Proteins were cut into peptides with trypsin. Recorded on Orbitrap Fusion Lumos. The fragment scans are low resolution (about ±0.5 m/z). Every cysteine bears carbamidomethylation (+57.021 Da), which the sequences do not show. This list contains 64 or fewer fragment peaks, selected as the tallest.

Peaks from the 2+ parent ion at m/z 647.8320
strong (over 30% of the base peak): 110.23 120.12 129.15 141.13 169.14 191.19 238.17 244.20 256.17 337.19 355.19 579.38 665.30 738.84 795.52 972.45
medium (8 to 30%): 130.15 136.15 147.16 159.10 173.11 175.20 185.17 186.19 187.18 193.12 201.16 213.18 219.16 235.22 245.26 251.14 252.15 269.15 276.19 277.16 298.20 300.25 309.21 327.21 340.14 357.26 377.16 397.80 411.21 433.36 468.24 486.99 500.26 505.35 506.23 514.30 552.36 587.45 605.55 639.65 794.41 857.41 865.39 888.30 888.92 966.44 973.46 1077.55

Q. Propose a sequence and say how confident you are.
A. FAGYWQQGLPK
Probability: 98%

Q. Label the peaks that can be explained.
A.
y1: 147.16
y2: 244.20
y3: 357.26
b2: 219.16
b3: 276.19
y1-H2O: 129.15
b2-H2O: 201.16
a2: 191.19
a4: 411.21
immonium Y: 136.15
immonium W: 159.10

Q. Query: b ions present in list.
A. b2 and b3.

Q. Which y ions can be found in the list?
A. y1, y2 and y3.

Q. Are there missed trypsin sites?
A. No missed cleavages.

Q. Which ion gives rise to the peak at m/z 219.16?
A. m/z 219.16 corresponds to b2, i.e. the first 2 residues (FA), charge 1+.